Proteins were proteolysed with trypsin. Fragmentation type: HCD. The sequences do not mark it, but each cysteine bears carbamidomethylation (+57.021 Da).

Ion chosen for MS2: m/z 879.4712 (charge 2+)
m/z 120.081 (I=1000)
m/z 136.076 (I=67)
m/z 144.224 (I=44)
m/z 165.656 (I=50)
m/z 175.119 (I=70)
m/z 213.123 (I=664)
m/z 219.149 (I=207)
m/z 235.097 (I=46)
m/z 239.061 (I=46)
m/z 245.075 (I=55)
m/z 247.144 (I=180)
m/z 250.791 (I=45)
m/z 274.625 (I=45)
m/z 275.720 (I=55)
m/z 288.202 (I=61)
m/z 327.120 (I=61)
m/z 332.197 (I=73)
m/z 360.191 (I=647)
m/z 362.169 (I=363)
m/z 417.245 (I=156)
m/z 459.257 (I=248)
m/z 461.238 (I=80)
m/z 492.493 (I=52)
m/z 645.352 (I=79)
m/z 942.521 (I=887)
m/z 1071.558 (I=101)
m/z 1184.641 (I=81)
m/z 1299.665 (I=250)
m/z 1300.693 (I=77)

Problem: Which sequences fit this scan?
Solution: (ac)-AVFVDLEPTVIDEIR [high, 99%]

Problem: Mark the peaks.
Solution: 120.081 (immonium F); 175.119 (y1); 213.123 (b2); 219.149 (VF-CO internal); 245.075 (DE internal); 247.144 (VF internal); 288.202 (y2); 332.197 (a3); 360.191 (b3); 362.169 (FVD internal); 417.245 (y3); 459.257 (b4); 461.238 (VFVD internal); 645.352 (y5); 942.521 (y8); 1071.558 (y9); 1184.641 (y10); 1299.665 (y11)

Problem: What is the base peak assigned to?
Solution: The ion observed at m/z 120.081 is immonium F. It represents the immonium ion of phenylalanine.

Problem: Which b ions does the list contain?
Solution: b2, b3 and b4.

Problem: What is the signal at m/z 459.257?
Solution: The peak at m/z 459.257 comes from b4, that is, the first 4 residues (AVFV), charge 1+.

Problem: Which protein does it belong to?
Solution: Tubulin alpha-4A chain (TUBA4A, P68366), residues 65 to 79.